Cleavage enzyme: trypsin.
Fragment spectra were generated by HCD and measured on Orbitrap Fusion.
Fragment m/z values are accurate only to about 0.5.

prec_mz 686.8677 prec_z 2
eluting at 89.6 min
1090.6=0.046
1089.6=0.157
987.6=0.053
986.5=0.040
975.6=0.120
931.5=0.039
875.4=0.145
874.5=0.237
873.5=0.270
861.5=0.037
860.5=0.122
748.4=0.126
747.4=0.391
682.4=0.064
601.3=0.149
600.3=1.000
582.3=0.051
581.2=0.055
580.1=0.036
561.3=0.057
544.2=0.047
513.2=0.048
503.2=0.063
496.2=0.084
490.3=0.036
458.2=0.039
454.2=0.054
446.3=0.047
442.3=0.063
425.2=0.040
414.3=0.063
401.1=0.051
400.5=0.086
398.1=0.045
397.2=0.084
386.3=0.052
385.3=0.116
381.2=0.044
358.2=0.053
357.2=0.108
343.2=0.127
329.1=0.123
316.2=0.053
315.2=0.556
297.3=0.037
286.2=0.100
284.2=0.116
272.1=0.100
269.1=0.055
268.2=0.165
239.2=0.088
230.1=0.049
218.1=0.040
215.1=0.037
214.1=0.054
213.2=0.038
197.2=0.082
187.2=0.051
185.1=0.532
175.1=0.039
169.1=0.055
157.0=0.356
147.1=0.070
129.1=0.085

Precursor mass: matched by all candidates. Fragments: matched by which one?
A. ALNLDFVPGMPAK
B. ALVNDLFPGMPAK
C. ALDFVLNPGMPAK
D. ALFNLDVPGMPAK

(B)
Matched fragment ions of the b and y series: 7 for A, 14 for B, 8 for C and 7 for D.

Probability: 99%
Peak annotations: 600.3: y6, 315.2: y3, 185.1: b2, 747.4: y7, 157.0: a2, 1089.6: y10, 601.3: y6 isotope, 748.4: y7 isotope, 860.5: y8, 975.6: y9, 284.2: b3, 129.1: y1-H2O, 496.2: b5-NH3, 147.1: y1, 503.2: y5, 513.2: b5, 446.3: y4, 1090.6: y10 isotope, 381.2: b4-NH3, 218.1: y2, 861.5: y8 isotope, 297.3: y3-H2O